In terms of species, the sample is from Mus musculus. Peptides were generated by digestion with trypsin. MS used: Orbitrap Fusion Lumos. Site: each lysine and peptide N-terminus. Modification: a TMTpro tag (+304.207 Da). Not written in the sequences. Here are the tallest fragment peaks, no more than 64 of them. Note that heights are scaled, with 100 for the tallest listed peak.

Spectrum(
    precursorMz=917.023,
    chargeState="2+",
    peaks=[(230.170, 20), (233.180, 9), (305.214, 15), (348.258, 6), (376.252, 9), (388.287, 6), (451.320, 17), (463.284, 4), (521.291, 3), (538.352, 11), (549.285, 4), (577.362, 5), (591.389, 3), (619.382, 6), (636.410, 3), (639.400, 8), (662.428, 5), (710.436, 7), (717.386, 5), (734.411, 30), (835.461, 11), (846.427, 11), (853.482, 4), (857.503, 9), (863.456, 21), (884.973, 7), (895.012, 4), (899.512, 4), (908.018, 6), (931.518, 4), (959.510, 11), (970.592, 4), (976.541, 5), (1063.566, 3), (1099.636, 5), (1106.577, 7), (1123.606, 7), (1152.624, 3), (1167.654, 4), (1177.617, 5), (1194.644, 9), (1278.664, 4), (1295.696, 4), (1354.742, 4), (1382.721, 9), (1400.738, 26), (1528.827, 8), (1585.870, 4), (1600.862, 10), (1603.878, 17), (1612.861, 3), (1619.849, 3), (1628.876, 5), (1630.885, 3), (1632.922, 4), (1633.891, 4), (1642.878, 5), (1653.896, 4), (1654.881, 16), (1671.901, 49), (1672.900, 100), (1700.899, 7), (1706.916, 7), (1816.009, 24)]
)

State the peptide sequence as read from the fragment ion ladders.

Converting the precursor at m/z 917.023 (2+) to neutral mass gives 1832.031 Da.

The y ladder begins at 19.018 (water plus a proton) and is read from the C-terminus:
y1 451.320: +432.302 = K(+304.21)
y2 538.352: +87.032 = S
y3 639.400: +101.048 = T
y4 710.436: +71.036 = A
y5 857.503: +147.067 = F
y6 970.592: +113.089 = L/I
y7 1099.636: +129.044 = E
The last y ion falls 733.40 short of MH+, which corresponds to an unassigned stretch

b ions: N-terminus first, starting mass one proton (1.007):
b1 376.252: +375.245 = A with the terminal +304.21
b2 463.284: +87.032 = S
b3 619.382: +156.098 = R
b4 734.411: +115.029 = D
b5 863.456: +129.045 = E
b6 976.541: +113.085 = L/I
b7 1123.606: +147.065 = F
b8 1194.644: +71.038 = A
b9 1295.696: +101.052 = T
b10 1382.721: +87.025 = S
Gap between the last b ion and the whole peptide (MH+, less water): 432.31 = K(+304.21)

Peptide: ASRDEIFATSK | calculated mass: 1832.029 Da. These steps cannot tell L from I.

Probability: 0.99
Assignments:
305.21	cleaved tag
348.26	a1
376.25	b1
451.32	y1
463.28	b2
538.35	y2
591.39	a3
619.38	b3
639.40	y3
710.44	y4
717.39	b4-NH3
734.41	b4
835.46	a5
846.43	b5-NH3
857.50	y5
863.46	b5
908.02	parent-H2O 2+
959.51	b6-NH3
970.59	y6
976.54	b6
1099.64	y7
1106.58	b7-NH3
1123.61	b7
1177.62	b8-NH3
1194.64	b8
1278.66	b9-NH3
1295.70	b9
1382.72	b10